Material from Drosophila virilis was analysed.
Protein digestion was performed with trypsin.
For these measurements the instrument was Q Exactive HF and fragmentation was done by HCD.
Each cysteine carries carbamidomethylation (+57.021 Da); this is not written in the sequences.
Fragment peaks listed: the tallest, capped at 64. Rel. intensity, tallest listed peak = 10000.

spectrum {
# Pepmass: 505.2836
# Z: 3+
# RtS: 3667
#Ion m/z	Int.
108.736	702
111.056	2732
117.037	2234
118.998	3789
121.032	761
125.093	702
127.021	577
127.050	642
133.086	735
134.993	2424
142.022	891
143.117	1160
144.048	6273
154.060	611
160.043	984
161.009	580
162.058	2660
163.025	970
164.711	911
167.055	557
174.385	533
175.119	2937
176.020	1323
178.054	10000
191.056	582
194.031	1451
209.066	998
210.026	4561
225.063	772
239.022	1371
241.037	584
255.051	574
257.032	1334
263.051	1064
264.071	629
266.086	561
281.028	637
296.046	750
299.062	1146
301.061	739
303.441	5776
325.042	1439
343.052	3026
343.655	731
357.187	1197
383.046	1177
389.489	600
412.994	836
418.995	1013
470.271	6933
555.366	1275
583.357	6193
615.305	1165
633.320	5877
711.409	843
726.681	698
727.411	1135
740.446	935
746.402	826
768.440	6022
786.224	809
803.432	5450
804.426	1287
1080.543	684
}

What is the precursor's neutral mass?
Taking the proton mass 1.00728 off the m/z and then multiplying by 3 gives 1512.829 Da.

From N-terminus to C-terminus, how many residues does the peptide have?
It has 13 residues.

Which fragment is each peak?
470.27 -> b4; 583.36 -> b5; 768.44 -> b7; 633.32 -> y5; 803.43 -> y7; 175.12 -> y1; 357.19 -> b3; 615.31 -> y5-H2O; 740.45 -> a7; 711.41 -> b6; 746.40 -> y6

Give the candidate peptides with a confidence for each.
- RAELLQGLESLER - 99%

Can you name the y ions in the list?
y1, y5, y6 and y7.

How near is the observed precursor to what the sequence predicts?
theoretical_mz=505.2826; error=+2.0 ppm.

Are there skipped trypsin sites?
1; cleavage was missed after R1.

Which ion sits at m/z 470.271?
For m/z 470.271, the assignment is b4: the first 4 residues (RAEL), charge 1+.